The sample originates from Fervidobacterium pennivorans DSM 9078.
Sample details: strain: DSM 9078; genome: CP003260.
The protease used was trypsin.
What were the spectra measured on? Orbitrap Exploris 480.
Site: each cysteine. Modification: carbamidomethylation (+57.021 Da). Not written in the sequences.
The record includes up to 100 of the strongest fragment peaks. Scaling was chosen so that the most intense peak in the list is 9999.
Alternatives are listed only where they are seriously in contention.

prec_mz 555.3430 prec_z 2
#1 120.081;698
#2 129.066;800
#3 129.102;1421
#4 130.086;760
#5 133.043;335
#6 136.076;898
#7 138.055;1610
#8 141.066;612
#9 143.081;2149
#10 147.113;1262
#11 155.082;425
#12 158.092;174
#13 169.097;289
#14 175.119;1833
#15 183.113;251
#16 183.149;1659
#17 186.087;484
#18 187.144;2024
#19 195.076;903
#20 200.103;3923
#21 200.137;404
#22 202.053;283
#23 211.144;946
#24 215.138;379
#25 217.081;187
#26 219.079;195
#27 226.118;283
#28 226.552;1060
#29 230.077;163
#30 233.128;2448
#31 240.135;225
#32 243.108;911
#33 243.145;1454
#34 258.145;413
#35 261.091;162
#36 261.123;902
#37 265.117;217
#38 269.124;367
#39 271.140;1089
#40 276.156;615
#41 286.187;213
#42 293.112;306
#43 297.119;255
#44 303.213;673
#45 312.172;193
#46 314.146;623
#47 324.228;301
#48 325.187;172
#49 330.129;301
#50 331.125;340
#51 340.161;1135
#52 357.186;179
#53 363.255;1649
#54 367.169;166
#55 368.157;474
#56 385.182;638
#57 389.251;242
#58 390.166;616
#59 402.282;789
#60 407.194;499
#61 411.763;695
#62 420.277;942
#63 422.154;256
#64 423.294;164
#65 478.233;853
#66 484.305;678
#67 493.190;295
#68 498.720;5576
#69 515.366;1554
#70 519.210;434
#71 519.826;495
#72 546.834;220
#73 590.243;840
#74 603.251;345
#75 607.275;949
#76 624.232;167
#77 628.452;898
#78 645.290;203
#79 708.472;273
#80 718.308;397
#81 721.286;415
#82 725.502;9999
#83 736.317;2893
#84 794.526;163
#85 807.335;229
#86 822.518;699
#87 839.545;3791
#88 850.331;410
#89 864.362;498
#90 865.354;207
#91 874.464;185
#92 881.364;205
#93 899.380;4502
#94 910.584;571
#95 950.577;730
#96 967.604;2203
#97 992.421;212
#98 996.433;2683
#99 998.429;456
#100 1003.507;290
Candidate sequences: {"AAGANPILVKR": "99%"}
Modified residues: none
Molecular formula: C49H88N16O13
Intensity explained: 50%
Cleavages seen: 10 of 10
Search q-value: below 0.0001
Source protein: Chaperonin GroEL (groEL, H9U9J6)
Species: Fervidobacterium pennivorans
Precursor neutral mass: 1108.671 Da
Peptide ends: one end was not made by the enzyme
Order taken from the database: none
Peaks accounted for:
m/z 129.07: int(AG)
m/z 143.08: b2
m/z 158.09: y1-NH3
m/z 175.12: y1
m/z 183.15: int(PI-CO)
m/z 186.09: int(AN)
m/z 200.10: b3
m/z 211.14: int(PI)
m/z 243.11: int(GAN)
m/z 243.15: a4
m/z 271.14: b4
m/z 286.19: y2-NH3
m/z 303.21: y2
m/z 314.15: int(AGAN)
m/z 324.23: int(PIL)
m/z 325.19: int(NPI)
m/z 340.16: int(GANP)
m/z 357.19: a5
m/z 363.26: y6^2
m/z 367.17: b5-H2O
m/z 368.16: b5-NH3
m/z 385.18: b5
m/z 402.28: y3
m/z 411.76: y7-NH3^2
m/z 420.28: y7^2
m/z 423.29: int(PILV)
m/z 484.31: y9^2
m/z 515.37: y4
m/z 519.83: y10^2
m/z 546.83: precursor-NH3^2
m/z 628.45: y5
m/z 708.47: y6-NH3
m/z 725.50: y6
m/z 822.52: y7-NH3
m/z 839.55: y7
m/z 910.58: y8
m/z 950.58: y9-NH3
m/z 967.60: y9